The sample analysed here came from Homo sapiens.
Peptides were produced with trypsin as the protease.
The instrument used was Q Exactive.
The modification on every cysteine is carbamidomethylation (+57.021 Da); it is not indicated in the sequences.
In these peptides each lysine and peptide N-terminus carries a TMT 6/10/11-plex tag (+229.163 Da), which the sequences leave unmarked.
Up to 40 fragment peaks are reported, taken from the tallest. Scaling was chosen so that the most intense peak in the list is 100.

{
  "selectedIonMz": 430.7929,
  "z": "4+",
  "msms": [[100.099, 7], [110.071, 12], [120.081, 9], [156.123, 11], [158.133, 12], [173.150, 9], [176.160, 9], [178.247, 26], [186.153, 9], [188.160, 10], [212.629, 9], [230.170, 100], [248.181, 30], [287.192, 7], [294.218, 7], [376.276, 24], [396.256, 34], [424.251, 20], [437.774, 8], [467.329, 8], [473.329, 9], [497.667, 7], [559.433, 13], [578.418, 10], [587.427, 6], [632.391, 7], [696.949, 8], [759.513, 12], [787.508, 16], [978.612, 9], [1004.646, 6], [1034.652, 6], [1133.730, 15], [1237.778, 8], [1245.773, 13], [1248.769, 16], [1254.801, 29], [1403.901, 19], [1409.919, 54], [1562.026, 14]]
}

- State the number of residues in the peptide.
  7 residues.

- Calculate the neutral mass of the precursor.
  By the relation M = (m/z − 1.00728) × 4, M is 1719.142 Da.

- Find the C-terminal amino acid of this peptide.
  Lysine (K)

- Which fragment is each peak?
  230.170 [tag ion], 294.218 [b1²⁺], 376.276 [y1], 437.774 [b4²⁺], 467.329 [y4²⁺], 559.433 [a1], 587.427 [b1], 759.513 [a3], 787.508 [b3], 1133.730 [y6]

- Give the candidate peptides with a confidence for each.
  1. KAESLKK | 0.95

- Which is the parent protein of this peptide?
  Alanine--tRNA ligase, cytoplasmic (AARS1, P49588), residues 766 to 772.

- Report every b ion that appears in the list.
  b1, b3 and b4.

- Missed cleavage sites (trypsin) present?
  Yes, 2: after K1 and K6.